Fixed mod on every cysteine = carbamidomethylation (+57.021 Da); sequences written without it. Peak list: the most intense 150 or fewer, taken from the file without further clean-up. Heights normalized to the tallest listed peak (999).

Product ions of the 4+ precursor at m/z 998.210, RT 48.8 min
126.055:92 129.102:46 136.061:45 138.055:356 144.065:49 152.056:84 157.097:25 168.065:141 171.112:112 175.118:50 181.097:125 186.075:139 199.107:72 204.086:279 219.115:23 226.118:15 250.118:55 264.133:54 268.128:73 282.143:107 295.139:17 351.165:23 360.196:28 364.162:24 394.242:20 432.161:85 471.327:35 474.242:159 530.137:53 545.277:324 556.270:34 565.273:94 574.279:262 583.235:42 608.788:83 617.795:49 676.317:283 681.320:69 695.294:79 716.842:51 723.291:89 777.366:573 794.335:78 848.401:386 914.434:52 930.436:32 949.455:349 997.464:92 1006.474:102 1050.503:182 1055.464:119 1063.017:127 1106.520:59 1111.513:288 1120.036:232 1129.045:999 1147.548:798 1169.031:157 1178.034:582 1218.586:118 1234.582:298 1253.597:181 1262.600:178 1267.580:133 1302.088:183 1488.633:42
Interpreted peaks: -
ID: none found
Neutral mass: 3988.811 Da

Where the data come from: Taxon: Homo sapiens. Sample conditions: material: cancer cell line. The peptides come from proteins digested with trypsin. Recorded on Q Exactive Plus.